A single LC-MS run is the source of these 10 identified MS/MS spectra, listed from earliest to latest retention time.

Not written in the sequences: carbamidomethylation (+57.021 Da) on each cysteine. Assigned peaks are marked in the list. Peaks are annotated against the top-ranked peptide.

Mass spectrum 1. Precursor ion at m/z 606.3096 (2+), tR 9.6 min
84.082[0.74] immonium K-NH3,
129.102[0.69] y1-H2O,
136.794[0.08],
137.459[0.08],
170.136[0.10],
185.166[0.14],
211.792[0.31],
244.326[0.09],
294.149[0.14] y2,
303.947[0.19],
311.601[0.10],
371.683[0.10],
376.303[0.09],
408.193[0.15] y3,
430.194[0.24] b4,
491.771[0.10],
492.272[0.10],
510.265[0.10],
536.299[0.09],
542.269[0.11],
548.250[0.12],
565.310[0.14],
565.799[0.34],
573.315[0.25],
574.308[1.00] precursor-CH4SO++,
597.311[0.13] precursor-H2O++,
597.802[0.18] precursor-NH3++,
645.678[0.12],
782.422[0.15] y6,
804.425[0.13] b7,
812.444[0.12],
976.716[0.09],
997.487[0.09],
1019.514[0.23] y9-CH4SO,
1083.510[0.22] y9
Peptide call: KGEDFVKNM[Oxidation]K
Match confidence: strong
Mods: oxidation on M9 | Calculated monoisotopic mass: 1210.6016 Da | Bonds covered: 4 of 9 | From protein: Malate dehydrogenase, mitochondrial (Mdh2, P08249) | Position in protein: 329-338 | Stretches of unproven order: G2-D4, F5-K7, M9-K10

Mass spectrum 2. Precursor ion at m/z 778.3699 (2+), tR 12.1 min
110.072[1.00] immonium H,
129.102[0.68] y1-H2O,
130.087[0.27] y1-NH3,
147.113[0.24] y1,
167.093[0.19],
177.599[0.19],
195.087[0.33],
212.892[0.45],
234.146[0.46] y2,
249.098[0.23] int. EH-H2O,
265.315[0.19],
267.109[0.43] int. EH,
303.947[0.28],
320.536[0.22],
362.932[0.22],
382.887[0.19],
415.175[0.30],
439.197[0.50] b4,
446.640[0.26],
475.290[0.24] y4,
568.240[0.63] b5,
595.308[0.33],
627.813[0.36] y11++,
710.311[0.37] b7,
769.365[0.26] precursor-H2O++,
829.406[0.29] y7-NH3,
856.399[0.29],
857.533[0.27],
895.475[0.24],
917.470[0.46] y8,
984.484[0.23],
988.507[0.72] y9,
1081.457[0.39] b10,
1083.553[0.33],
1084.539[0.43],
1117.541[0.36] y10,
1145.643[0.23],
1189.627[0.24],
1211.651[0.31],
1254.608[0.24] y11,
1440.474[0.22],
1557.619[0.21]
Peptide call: TAEHEAAQQDLQSK
Match confidence: very strong
Mods: none | Calculated monoisotopic mass: 1554.7274 Da | Bonds covered: 8 of 13 | From protein: Kinectin (Ktn1, Q61595) | Position in protein: 511-524 | Stretches of unproven order: T1-E3, Q8-D10, L11-Q12

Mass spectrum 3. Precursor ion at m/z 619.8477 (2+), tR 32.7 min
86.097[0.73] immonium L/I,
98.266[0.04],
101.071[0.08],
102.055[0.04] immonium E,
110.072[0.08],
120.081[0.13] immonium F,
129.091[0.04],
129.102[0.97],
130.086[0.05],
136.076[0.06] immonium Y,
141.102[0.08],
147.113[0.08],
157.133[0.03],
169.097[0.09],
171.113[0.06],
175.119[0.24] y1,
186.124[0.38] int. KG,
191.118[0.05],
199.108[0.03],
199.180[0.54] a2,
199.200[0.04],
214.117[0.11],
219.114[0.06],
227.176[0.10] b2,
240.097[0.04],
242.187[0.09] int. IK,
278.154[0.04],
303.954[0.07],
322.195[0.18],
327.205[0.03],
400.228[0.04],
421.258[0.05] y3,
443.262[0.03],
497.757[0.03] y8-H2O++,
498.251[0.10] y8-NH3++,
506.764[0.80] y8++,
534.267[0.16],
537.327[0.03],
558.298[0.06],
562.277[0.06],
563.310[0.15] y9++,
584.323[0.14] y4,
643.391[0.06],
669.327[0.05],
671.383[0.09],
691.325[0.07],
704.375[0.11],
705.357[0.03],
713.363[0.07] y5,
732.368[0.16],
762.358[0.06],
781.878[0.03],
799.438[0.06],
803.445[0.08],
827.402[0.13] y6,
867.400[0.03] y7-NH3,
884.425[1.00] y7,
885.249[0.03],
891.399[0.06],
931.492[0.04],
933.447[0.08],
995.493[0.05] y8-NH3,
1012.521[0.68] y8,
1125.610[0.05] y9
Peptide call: IIKGNEYVFR
Match confidence: very strong
Mods: none | Calculated monoisotopic mass: 1237.6819 Da | Bonds covered: 8 of 9 | From protein: Titin (Ttn, A2ASS6) | Position in protein: 28819-28828 | Stretches of unproven order: V8-F9
Likely also present: NVLGHM[Oxidation]QQGGSPTPFDR [z=3] - 214.12 is b2, 327.21 is b3, 534.27 is y4, 732.37 is y6, 933.45 is y9

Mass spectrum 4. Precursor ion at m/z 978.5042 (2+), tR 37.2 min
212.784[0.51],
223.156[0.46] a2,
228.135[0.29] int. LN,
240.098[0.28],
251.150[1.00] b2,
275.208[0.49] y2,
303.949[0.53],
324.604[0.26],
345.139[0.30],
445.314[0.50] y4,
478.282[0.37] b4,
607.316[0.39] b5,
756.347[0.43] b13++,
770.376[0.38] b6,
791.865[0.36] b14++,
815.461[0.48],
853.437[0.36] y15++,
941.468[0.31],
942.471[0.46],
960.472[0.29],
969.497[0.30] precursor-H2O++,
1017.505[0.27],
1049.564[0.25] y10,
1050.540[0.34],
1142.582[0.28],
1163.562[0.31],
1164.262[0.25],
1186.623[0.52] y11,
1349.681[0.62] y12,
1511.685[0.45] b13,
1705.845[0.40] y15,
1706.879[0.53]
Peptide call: HLNLEYHSSMIADAVKK
Match confidence: very strong
Mods: none | Calculated monoisotopic mass: 1954.9935 Da | Bonds covered: 8 of 16 | From protein: Isocitrate dehydrogenase [NAD] subunit, mitochondrial (Idh3b, Q91VA7) | Position in protein: 334-350 | Stretches of unproven order: H1-L2, N3-L4, S8-D13

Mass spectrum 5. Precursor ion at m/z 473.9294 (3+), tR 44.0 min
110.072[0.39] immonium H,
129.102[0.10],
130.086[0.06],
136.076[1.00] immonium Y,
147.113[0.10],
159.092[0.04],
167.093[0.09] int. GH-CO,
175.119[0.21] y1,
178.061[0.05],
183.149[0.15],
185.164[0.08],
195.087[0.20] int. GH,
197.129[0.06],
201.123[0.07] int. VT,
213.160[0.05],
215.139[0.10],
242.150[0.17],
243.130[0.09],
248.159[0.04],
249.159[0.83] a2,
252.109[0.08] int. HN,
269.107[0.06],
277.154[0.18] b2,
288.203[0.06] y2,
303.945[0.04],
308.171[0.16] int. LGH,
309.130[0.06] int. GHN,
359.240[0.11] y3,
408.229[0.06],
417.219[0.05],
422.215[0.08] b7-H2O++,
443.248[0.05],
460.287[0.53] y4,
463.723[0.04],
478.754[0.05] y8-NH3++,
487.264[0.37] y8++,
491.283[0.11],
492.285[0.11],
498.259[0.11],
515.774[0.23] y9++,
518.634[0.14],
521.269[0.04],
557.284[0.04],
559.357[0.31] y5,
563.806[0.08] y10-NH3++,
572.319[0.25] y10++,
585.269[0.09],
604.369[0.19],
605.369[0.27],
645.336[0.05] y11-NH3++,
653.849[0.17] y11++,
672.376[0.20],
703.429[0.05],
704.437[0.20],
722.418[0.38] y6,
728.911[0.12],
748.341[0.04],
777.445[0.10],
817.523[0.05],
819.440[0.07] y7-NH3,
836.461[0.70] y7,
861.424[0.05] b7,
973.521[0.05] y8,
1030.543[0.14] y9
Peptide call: LYLGHNYVTAIR
Match confidence: very strong
Mods: none | Calculated monoisotopic mass: 1418.7670 Da | Bonds covered: 11 of 11 | From protein: Serotransferrin (Tf, Q921I1) | Position in protein: 332-343 | Stretches of unproven order: none

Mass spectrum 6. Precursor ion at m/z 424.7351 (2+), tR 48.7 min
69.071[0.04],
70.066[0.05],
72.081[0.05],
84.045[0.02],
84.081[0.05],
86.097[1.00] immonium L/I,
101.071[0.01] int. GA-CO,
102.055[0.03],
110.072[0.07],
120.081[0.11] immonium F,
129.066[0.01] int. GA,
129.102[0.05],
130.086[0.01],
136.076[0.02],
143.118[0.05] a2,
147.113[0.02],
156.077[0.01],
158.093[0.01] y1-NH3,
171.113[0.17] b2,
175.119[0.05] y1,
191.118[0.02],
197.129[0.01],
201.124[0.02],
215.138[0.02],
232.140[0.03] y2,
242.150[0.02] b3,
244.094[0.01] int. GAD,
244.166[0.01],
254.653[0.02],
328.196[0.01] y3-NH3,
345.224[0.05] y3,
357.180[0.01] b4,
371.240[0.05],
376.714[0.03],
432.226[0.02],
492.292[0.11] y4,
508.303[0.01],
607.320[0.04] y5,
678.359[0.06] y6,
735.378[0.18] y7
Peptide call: IGADFLGR
Match confidence: very strong
Mods: none | Calculated monoisotopic mass: 847.4552 Da | Bonds covered: 7 of 7 | From protein: Aspartate aminotransferase, cytoplasmic (Got1, P05201) | Position in protein: 115-122 | Stretches of unproven order: none

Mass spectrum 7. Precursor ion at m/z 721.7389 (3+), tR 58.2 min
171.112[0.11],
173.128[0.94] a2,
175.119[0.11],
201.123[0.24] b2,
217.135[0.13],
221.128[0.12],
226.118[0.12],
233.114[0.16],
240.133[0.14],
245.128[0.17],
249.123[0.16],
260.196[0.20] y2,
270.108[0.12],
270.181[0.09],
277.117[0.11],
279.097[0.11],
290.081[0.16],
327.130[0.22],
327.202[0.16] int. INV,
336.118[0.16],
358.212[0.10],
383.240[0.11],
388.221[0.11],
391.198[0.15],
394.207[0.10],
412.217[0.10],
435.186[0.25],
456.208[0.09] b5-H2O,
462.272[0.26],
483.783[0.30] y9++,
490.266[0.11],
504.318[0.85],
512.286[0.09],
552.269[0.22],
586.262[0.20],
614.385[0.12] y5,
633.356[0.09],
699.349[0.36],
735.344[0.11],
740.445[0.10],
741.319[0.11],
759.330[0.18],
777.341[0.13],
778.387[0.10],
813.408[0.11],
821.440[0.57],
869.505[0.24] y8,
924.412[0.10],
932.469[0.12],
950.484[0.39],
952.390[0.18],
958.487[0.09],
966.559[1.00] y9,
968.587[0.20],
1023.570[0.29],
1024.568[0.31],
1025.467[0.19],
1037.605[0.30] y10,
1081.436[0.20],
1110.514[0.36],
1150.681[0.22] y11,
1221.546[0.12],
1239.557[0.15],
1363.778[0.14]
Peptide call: SISGEINVNVIAPPSAPKELK
Match confidence: strong
Mods: none | Calculated monoisotopic mass: 2162.1947 Da | Bonds covered: 7 of 20 | From protein: Titin (Ttn, A2ASS6) | Position in protein: 15264-15284 | Stretches of unproven order: S1-I2, S3-V10, P14-A16, P17-E19, L20-K21
Likely also present: EKDTMATFECETSEPFIK [z=3] - 504.32 is y4, 633.36 is y5, 777.34 is b7, 821.44 is y7, 924.41 is b8, 950.48 is y8, 1110.51 is y9, 1239.56 is y10

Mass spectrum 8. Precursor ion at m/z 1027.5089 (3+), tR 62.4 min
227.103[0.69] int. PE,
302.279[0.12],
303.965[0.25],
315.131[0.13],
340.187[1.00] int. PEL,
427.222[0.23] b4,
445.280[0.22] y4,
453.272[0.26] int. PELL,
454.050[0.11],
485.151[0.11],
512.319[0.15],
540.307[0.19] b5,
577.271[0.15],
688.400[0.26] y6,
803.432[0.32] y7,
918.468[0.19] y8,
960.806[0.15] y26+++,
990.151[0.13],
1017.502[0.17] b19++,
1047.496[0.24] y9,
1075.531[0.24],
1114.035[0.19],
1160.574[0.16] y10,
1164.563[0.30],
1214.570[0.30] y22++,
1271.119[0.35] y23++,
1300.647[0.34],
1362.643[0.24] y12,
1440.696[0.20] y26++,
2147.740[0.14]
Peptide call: LSPELLTTGSFETKDVSDIEDDKDGIQK
Match confidence: strong
Mods: none | Calculated monoisotopic mass: 3079.5085 Da | Bonds covered: 11 of 27 | From protein: Hexokinase-2 (Hk2, O08528) | Position in protein: 324-351 | Stretches of unproven order: L1-S2, P3-E4, T7-V16, S17-D18, K23-D24, G25-K28

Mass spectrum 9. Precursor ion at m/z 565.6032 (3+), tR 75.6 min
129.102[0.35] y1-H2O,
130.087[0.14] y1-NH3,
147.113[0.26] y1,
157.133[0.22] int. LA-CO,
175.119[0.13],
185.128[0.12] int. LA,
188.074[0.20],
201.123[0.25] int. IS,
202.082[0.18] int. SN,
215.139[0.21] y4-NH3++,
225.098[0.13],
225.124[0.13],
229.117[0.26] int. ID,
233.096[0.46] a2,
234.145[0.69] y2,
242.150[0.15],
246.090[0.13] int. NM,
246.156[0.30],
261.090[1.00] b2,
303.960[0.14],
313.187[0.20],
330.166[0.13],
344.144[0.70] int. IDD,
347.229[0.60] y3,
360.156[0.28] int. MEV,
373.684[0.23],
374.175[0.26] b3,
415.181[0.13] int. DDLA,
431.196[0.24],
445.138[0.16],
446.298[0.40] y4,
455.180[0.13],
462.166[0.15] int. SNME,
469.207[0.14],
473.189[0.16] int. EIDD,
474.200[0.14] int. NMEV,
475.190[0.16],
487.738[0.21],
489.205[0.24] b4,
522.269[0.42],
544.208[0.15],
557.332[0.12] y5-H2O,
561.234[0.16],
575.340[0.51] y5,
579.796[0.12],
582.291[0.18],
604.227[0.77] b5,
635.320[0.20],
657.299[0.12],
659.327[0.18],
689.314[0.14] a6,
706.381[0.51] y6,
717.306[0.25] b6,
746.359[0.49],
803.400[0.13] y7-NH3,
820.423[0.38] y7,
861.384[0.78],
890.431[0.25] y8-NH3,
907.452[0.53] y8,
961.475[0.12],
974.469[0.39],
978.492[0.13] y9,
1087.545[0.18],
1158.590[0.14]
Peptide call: MEIDDLASNMEVISK
Match confidence: very strong
Mods: none | Calculated monoisotopic mass: 1693.7903 Da | Bonds covered: 13 of 14 | From protein: Myosin-1 (Myh1, Q5SX40) | Position in protein: 1233-1247 | Stretches of unproven order: M1-E2

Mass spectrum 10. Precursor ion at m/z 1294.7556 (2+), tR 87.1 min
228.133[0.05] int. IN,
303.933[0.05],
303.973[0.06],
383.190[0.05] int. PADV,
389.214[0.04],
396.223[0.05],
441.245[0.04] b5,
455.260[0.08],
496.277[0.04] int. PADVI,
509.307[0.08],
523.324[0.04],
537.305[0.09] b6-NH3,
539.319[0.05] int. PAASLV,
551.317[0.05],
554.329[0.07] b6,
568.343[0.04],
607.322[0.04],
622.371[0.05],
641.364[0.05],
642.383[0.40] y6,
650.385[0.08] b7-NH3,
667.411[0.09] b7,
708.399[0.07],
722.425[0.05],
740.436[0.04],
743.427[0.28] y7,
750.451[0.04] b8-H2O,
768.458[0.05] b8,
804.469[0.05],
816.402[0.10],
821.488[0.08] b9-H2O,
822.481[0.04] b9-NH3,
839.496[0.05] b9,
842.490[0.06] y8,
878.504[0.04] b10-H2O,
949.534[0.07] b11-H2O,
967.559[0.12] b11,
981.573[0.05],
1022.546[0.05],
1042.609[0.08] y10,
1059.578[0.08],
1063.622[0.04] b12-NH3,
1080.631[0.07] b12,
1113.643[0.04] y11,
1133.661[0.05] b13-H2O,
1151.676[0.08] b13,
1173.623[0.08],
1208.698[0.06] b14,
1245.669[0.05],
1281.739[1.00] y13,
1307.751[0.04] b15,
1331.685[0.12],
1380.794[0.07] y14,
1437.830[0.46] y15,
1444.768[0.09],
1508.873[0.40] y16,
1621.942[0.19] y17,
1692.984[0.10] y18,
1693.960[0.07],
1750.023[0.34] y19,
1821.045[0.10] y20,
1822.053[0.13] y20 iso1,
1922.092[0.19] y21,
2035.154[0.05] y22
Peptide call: VGGINLLTAGALAGVPAASLVTPADVIK
Match confidence: very strong
Mods: none | Calculated monoisotopic mass: 2587.4949 Da | Bonds covered: 16 of 27 | From protein: Electrogenic aspartate/glutamate antiporter SLC25A12, mitochondrial (Slc25a12, Q8BH59) | Position in protein: 516-543 | Stretches of unproven order: V1-N5, P16-A17, S19-L20, P23-K28

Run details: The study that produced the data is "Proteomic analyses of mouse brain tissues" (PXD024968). Sample: Mus musculus. Digestion of the proteins employed trypsin. How were the spectra acquired? On Q Exactive HF, using HCD.